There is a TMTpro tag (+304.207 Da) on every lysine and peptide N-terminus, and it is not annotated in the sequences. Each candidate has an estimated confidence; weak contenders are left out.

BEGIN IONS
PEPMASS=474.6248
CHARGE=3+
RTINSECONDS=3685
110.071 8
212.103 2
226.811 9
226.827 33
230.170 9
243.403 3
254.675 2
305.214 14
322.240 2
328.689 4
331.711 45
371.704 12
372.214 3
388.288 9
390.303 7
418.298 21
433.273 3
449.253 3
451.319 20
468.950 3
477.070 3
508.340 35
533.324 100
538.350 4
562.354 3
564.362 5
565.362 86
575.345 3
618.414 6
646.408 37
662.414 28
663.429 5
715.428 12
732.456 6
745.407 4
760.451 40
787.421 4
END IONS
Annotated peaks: 212.10 internal NP | 254.68 y2 2+ | 305.21 tag ion | 331.71 y4 2+ | 390.30 a1 | 418.30 b1 | 451.32 y1 | 468.95 prec-NH3 3+ | 508.34 y2 | 533.32 b2 | 565.36 y3 | 618.41 a3 | 646.41 b3 | 662.41 y4 | 732.46 a4 | 760.45 b4
Best candidate: LDLNPGGK (confidence 99%)
Chemical formula: C51[13C]14H110N12[15N]4O18; Calculated mass: 1420.8535 Da; Precursor mass error: -0.7 ppm; Bonds covered: 7 of 7; Precursor neutral mass: 1420.853 Da; Residues the ladder does not order: none

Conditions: Peptides were generated by digestion with trypsin. Run on Orbitrap Fusion Lumos.